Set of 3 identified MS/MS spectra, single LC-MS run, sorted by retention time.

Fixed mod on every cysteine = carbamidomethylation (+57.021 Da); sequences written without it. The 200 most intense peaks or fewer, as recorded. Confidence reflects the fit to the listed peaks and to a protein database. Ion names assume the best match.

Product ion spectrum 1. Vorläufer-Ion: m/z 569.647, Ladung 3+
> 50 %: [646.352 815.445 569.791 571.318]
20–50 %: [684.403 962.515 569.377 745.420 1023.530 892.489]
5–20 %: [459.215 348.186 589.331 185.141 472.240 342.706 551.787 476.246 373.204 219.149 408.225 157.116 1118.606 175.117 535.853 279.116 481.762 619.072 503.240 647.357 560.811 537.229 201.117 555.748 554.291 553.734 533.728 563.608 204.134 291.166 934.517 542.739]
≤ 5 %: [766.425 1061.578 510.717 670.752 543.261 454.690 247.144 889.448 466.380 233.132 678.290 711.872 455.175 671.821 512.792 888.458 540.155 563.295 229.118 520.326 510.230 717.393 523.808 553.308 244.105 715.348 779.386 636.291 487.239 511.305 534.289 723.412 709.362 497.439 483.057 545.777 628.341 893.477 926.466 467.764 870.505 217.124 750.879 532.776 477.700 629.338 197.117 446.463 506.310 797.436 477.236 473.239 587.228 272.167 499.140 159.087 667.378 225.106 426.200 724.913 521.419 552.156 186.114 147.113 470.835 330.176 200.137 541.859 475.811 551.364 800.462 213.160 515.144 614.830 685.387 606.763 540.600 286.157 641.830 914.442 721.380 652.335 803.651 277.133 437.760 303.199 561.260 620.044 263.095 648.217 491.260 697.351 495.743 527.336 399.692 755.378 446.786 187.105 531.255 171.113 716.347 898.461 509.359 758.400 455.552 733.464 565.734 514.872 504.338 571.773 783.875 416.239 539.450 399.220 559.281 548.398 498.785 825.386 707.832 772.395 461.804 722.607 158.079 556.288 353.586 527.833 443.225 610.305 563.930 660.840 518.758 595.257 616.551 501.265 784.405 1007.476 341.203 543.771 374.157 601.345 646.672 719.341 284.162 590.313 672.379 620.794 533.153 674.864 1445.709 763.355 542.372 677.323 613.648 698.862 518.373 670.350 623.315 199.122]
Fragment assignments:
y1 147.113
int. GL 171.113
y2-17 187.105
y2 204.134
int. VI 213.160
int. FV-28 219.149
int. FV 247.144
int. MF 279.116
y3 291.166
y4-18 330.176
b7^2+ 342.706
y4 348.186
b8-18^2+ 399.220
b8^2+ 408.225
y5-17 459.215
y5 476.246
b9^2+ 481.762
b6-18 553.308
b6-17 554.291
b6 571.318
y6 589.331
y7-18 628.341
y7 646.352
y7 iso1 647.357
b7-17 667.378
b7 684.403
y8 745.420
b16-17^2+ 772.395
b8-18 797.436
b8 815.445
y9 892.489
a9 934.517
b9 962.515
y10 1023.530
b10 1061.578
b11 1118.606
Peptide call: KGATNVIMFVGLQGSGK - 99%
Theoretical neutral mass: 1705.9185 Da; Share of listed intensity explained: 46%

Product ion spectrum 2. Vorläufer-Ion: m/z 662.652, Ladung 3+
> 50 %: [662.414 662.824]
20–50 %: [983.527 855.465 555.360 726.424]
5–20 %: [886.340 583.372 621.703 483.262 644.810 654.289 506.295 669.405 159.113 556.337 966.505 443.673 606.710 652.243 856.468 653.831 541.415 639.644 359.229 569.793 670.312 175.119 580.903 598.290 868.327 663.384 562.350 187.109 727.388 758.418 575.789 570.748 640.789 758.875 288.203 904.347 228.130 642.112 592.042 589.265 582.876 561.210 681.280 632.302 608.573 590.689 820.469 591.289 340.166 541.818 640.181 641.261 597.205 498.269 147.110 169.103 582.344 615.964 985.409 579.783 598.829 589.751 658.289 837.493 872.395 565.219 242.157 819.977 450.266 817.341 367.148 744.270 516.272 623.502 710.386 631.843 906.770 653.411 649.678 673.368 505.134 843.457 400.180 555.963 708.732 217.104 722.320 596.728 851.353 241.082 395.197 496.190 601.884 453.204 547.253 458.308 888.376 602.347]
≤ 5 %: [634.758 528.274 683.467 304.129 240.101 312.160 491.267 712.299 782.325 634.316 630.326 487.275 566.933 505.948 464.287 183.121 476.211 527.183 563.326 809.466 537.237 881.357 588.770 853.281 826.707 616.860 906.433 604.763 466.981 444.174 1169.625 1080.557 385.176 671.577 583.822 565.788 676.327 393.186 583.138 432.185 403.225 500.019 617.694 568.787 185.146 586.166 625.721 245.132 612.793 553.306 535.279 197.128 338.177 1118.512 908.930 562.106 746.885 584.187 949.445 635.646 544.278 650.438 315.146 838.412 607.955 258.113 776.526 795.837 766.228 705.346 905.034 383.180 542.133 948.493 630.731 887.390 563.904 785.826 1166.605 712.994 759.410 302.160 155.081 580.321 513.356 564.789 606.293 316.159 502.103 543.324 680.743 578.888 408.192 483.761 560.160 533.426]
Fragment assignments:
y1 175.119
y2 288.203
b5-64 432.185
y4 458.308
y9-18^2+ 483.262
y9-18^2+ iso1 483.761
b5 496.190
y5 555.360
b7-18 652.243
y6 669.405
y7 726.424
y8 855.465
y8 iso1 856.468
b9-18 886.340
b9 904.347
y9-17 966.505
y9 983.527
b10-18 985.409
y11 1169.625
Peptide call: M(ox)GSGFSSFSVQEGNPVALR - 99%
Theoretical neutral mass: 1984.9313 Da; Share of listed intensity explained: 19%

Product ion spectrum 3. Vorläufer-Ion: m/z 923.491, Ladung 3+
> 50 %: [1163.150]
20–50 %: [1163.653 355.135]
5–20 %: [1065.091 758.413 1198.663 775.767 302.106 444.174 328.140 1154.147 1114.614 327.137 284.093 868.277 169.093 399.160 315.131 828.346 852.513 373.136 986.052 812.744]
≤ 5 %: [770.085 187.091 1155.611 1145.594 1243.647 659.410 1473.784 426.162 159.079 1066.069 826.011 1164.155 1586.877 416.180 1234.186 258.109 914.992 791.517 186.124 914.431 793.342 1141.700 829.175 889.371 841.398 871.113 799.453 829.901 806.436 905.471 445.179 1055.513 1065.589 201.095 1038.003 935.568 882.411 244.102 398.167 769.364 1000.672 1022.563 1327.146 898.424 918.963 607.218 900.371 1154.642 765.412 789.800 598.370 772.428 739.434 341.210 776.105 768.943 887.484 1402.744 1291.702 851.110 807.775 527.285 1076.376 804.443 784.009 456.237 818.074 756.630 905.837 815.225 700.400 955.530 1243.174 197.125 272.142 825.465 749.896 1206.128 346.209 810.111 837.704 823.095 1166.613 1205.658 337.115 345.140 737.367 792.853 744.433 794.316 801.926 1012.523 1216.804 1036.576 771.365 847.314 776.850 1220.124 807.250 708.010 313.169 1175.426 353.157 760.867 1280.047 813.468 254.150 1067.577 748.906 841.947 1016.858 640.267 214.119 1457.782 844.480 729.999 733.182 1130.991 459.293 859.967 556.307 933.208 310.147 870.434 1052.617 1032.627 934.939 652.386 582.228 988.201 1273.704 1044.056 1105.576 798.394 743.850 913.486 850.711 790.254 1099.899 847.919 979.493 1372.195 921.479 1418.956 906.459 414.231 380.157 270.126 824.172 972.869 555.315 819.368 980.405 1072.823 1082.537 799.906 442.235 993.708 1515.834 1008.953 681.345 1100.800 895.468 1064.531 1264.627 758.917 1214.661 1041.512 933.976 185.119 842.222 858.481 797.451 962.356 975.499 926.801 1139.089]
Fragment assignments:
a2 159.079
int. PVG 254.150
int. DAA 258.109
int. GDAA 315.131
a4 345.140
y3 346.209
b4 373.136
a5 416.180
b5-18 426.162
b5 444.174
b5 iso1 445.179
y4 459.293
int. PVGTTV 555.315
y6 659.410
y18^2+ 986.052
y19^2+ 1036.576
y20^2+ 1065.091
y20^2+ iso1 1065.589
y21^2+ 1114.614
y10 1145.594
y22-18^2+ 1154.147
y22-18^2+ iso1 1154.642
y22^2+ 1163.150
y22^2+ iso1 1163.653
y22^2+ iso2 1164.155
y23^2+ 1198.663
y24^2+ 1234.186
y11 1273.704
y25^2+ 1291.702
y12 1402.744
y13 1473.784
y14 1586.877
Peptide call: EGDAAPVGTTVALLAEKEEDISLIQAK - 99%
Theoretical neutral mass: 2767.4491 Da; Share of listed intensity explained: 36%

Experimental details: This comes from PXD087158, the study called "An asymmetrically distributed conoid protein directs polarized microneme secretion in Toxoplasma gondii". Sample: Toxoplasma gondii ME49. Sample details: extract: streptavidin enrichment of biotinylated proteins, in-gel tryptic digest. Digestion protease: trypsin.